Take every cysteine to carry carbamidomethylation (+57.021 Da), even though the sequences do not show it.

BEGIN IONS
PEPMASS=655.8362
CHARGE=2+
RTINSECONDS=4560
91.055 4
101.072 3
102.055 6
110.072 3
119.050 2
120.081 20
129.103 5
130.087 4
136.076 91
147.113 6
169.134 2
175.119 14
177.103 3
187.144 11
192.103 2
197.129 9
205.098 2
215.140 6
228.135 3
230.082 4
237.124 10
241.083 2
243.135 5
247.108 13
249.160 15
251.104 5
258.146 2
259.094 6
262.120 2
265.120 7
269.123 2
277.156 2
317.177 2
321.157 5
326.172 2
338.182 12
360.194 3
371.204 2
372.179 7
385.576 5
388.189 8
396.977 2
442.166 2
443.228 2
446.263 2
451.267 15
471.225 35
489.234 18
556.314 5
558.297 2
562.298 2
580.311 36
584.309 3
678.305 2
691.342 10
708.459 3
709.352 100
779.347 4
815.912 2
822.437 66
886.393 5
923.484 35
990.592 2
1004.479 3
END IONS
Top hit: [-17.0265]-QLYTLEEIYR, 0.99
PTMs: cyclisation to pyroglutamate on the N-terminus; Calculated mass: 1309.6554 Da; Mass error: +1.9 ppm; Bonds covered: 7 of 9; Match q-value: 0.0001; Stretches of unproven order: Q1-Y3
Fragment annotation: y5 (709.35), immonium Y (136.08), y6 (822.44), y4 (580.31), y7 (923.48), b4-H2O (471.23), b4 (489.23), int LY-CO (249.16), y3 (451.27), y1 (175.12), int YT-H2O (247.11), y2 (338.18), int TL-CO (187.14), int YT-CO (237.12), y5-H2O (691.34), a2 (197.13), b3 (388.19), int YT (265.12), int LEE (372.18), int TL (215.14), immonium E (102.06), int EE (259.09), int LE (243.14), y2-NH3 (321.16), b5-H2O (584.31), immonium Q (101.07), a3 (360.19), int EE-H2O (241.08), y4-H2O (562.30), int LY (277.16)

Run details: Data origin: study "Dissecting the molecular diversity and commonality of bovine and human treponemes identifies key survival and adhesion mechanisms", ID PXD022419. Sample details: organism: Treponema phagedenis; material: cell pellet. Proteolytic enzyme: trypsin. Recorded on Q Exactive.